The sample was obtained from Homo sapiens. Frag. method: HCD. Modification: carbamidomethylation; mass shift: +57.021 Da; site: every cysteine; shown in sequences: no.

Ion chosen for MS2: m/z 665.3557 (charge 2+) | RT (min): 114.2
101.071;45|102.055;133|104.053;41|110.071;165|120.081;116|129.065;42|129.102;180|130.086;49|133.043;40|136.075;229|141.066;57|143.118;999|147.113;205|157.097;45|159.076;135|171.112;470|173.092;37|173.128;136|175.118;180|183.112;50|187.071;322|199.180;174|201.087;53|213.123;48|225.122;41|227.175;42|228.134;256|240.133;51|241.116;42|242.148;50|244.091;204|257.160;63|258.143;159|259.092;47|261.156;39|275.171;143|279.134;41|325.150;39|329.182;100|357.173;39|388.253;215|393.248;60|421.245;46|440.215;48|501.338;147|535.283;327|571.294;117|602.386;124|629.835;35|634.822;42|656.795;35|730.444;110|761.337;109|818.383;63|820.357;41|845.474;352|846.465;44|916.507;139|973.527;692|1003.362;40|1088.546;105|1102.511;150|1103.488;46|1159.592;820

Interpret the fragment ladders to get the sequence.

The precursor ion (m/z 665.3557, charge 2+) has a neutral mass of 1328.697 Da.

y ions read from the C-terminal end; the starting point is water plus a proton (19.018):
y1 147.113: +128.095 = K
y2 275.171: +128.058 = Q
y3 388.253: +113.082 = L/I
y4 501.338: +113.085 = L/I
y5 602.386: +101.048 = T
y6 730.444: +128.058 = Q
y7 845.474: +115.030 = D
y8 916.507: +71.033 = A
y9 973.527: +57.020 = G
y 1159.592: +186.065 = a mass that would fit W, or A + D, or E + G
MH+ - last y ion: 170.11 = a mass that would fit A + V, or G + L/I

Series: b; read from: N-terminus; start: a proton (1.007):
b2 171.112: +170.105 = a mass that would fit A + V, or G + L/I
b3 228.134: +57.022 = G
b4 357.173: +129.039 = E

These steps get as far as [gap 170.105]GEGADQTLLQK, leaving the gaps open. Mass does not tell L from I, so L stands for either.

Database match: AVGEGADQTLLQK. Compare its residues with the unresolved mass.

AV accounts for the 170.105 gap (calc. 170.106).
Peptide mass: 1328.694 Da (calculated).

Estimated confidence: almost certain
Peak annotations: 101.071 (Q immonium) | 102.055 (E immonium) | 129.065 (internal GA) | 129.102 (y1-H2O) | 130.086 (y1-NH3) | 143.118 (a2) | 147.113 (y1) | 157.097 (internal VG) | 159.076 (internal GE-CO) | 171.112 (b2) | 187.071 (internal GE) | 199.180 (internal LL-CO) | 227.175 (internal LL) | 228.134 (b3) | 242.148 (internal LQ) | 244.091 (internal DQ) | 257.160 (y2-H2O) | 258.143 (y2-NH3) | 275.171 (y2) | 329.182 (a4) | 357.173 (b4) | 388.253 (y3) | 501.338 (y4) | 571.294 (y11-H2O++) | 602.386 (y5) | 629.835 (y12++) | 730.444 (y6) | 845.474 (y7) | 916.507 (y8) | 973.527 (y9) | 1159.592 (y11)